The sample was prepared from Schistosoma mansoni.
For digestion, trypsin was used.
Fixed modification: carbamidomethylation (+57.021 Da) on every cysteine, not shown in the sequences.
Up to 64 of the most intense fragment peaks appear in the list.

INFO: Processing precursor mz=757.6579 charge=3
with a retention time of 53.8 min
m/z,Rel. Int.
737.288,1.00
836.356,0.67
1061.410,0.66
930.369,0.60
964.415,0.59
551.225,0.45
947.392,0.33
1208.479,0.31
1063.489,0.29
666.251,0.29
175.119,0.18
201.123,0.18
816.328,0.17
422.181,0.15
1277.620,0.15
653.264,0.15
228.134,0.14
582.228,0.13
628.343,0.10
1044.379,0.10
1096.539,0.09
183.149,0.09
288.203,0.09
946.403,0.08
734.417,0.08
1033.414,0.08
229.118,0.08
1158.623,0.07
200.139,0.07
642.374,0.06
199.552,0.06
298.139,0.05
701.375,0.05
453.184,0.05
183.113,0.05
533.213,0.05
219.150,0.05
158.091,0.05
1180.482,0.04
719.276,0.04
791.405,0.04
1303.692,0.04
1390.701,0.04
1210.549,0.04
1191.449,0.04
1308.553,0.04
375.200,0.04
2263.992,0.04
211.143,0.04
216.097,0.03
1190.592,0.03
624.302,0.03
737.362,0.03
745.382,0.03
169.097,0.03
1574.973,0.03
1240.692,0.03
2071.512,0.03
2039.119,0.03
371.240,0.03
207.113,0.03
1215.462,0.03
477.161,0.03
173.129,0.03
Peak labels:
* 175.119 = y1 +R
* 422.181 = y3 +CS
* 551.225 = y4 +E
* 666.251 = y5 +D
* 737.288 = y6 +A
* 836.356 = y7 +V
* 964.415 = y8 +Q
* 1063.489 = y9 +V
* 1210.549 = y10 +F
* 453.184 = b4
* 582.228 = b5 +E
* 653.264 = b6 +A
* 816.328 = b7 +Y
* 930.369 = b8 +N
* 1061.410 = b9 +M
* 1208.479 = b10 +F
* 158.091 = y1-NH3
* 533.213 = y4-H2O
* 719.276 = y6-H2O
* 946.403 = y8-H2O
* 947.392 = y8-NH3
* 1044.379 = b9-NH3
* 1191.449 = b10-NH3
* 1033.414 = a9
* 1180.482 = a10
* 200.139 = internal-VQ-CO
* 228.134 = internal-VQ
* 375.200 = internal-FVQ
Ranked matches:
1) NNSHEAYNMFVQVADECSR (confidence 0.99)
Modifications: only the fixed ones
Molecular formula: C93H139N29O34S2
Monoisotopic mass: 2269.9481 Da
Precursor mass error: +1.7 ppm
Intensity explained: 78%
Order not fixed by the main ion series: N1-H4, C17-S18